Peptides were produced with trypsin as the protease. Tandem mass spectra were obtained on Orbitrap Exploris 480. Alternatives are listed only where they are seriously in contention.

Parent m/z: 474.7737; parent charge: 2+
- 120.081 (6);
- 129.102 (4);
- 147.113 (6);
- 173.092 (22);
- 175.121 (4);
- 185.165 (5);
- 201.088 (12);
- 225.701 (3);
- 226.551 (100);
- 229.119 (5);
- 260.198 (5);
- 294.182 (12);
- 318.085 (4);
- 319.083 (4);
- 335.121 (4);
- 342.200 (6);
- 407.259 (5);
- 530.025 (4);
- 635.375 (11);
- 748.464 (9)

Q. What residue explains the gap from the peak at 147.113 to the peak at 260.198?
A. A difference of 113.085 is observed; it matches leucine or isoleucine (L/I), residue mass 113.084.

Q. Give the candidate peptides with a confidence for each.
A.
1) EAELVFLK: 98%

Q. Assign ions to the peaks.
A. 147.113 (y1); 260.198 (y2); 748.464 (y6); 201.088 (b2); 129.102 (y1-H2O); 173.092 (a2); 120.081 (imm F)

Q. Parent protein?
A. Proline-specific peptidase (DAEQUDRAFT_751254, A0A165PUM0, Daedalea quercina), residues 179 to 186.

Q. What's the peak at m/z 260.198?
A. At m/z 260.198: y2, corresponding to the last 2 residues (LK), charge 1+.

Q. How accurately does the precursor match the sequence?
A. Calculation gives m/z 474.7737, hence an error of +0.1 ppm.